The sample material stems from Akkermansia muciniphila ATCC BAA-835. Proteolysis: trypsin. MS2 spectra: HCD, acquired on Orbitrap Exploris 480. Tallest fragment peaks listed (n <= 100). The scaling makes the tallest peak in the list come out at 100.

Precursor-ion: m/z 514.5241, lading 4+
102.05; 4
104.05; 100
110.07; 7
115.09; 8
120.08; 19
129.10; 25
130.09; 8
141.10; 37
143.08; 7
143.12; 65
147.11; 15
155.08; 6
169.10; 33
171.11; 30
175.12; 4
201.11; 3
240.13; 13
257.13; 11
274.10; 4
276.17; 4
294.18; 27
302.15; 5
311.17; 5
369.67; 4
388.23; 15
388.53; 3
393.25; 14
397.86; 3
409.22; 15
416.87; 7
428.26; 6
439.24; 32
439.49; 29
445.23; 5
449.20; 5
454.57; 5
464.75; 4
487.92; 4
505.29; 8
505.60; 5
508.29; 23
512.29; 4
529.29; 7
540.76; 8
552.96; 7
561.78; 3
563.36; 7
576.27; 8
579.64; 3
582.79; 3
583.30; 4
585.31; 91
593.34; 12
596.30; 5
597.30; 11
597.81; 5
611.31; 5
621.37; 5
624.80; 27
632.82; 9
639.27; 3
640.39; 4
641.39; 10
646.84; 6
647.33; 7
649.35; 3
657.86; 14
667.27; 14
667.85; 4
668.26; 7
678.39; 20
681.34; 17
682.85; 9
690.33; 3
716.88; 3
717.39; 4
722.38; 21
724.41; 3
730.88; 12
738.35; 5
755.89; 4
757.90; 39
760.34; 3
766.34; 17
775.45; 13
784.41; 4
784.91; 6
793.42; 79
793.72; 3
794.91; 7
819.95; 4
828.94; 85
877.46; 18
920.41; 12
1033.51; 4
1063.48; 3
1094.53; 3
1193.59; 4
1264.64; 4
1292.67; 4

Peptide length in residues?
Number of residues: 19.

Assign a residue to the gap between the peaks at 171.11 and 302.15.
Between the peaks lies a gap of 131.04, matching methionine (M), for which the residue mass is 131.04.

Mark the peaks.
147.11 [y1 +K]; 294.18 [y2 +F]; 393.25 [y3 +V]; 563.36 [y5 +GI]; 593.34 [y10++]; 657.86 [y11++ +E]; 722.38 [y12++ +E]; 757.90 [y13++ +A]; 505.60 [y13+++]; 793.42 [y14++ +A]; 529.29 [y14+++]; 828.94 [y15++ +A]; 552.96 [y15+++]; 877.46 [y16++ +P]; 585.31 [y16+++]; 439.24 [y16++++]; 171.11 [b2 +GL]; 302.15 [b3 +M]; 129.10 [y1-H2O]; 130.09 [y1-NH3]; 276.17 [y2-H2O]; 649.35 [y11-NH3++]; 784.41 [y14-H2O++]; 784.91 [y14-NH3++]; 738.35 [b14-NH3++]; 143.12 [a2]; 115.09 [int. AA-CO]; 141.10 [int. PA-CO]; 143.08 [int. AA]; 169.10 [int. PA]; 240.13 [int. PAA]; 311.17 [int. PAAA]; 102.05 [Imm-E]; 104.05 [Imm-M]; 110.07 [Imm-H]; 120.08 [Imm-F]; 439.49 [y16++++ 13C]

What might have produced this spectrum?
GLMPAAAEESLREHGIVFK
Confidence: 99%
Next best: nothing close